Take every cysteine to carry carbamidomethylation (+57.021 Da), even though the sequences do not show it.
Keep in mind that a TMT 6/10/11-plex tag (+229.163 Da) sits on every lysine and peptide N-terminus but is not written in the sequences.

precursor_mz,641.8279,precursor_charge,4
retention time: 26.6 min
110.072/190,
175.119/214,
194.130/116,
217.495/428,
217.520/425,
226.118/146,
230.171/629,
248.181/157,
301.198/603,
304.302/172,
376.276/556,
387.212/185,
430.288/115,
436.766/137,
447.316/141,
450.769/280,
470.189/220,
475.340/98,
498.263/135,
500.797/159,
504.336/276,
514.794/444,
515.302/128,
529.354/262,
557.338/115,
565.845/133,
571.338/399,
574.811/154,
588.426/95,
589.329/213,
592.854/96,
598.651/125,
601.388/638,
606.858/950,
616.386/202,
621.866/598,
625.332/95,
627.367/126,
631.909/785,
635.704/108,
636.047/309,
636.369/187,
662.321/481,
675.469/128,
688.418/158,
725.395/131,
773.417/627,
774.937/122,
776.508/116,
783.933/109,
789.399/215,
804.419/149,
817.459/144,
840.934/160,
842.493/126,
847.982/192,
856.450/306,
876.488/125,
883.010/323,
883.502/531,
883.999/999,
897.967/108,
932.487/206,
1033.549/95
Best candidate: LSVSSNDTQESGNSSGPSPGAK
Estimated probability: 0.99
Elemental formula: C99[13C]8H176N28[15N]2O42
Calculated mass: 2563.2767 Da
Mass error: +2.2 ppm
Explained intensity: 25%
Cleavages seen: 12 of 21
Measured neutral mass: 2563.282 Da
Peaks accounted for:
ion	m/z
y1+	376.276
y2+	447.316
y3+	504.336
y4+	601.388
y4++	301.198
y5+	688.418
y7+	842.493
b2+	430.288
b3+	529.354
b4+	616.386
b6+	817.459
b7+	932.487
b8+	1033.549
internal PGA	226.118
intact tag	230.171

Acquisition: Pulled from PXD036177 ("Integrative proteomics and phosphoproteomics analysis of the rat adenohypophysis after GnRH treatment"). This sample is of Rattus norvegicus origin. Sample conditions: material: adenohypophysis; multiplexed conditions: negative control and GnRH (gonadorelin) treated. Proteins were cut into peptides with trypsin. Fragment spectra were generated by HCD and measured on Q Exactive HF.